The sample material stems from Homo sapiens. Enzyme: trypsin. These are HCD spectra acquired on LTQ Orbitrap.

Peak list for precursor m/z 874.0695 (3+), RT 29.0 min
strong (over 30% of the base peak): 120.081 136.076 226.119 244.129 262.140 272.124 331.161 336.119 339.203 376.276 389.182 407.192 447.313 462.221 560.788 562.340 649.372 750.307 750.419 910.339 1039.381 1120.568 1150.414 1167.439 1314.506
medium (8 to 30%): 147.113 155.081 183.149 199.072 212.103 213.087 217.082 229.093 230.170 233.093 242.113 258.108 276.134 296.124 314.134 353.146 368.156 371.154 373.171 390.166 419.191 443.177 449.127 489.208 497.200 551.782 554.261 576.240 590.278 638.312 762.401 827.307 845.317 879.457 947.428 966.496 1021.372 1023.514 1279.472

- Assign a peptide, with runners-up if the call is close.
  {"ESPLQTPTEDGSEEPGSETSDAK[TMT6plex]": "99%"}

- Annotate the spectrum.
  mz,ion
199.072,b2-H2O
217.082,b2
230.170,whole tag
242.113,internal PGS
296.124,b3-H2O
314.134,b3
339.203,internal PLQ
371.154,internal EPGS
376.276,y1
443.177,internal PTED
447.313,y2
551.782,y9-H2O++
560.788,y9++
562.340,y3
638.312,b6-H2O
649.372,y4
750.419,y5
879.457,y6
966.496,y7
1023.514,y8
1120.568,y9

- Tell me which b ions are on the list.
  b2 and b3.

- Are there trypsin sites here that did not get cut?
  No.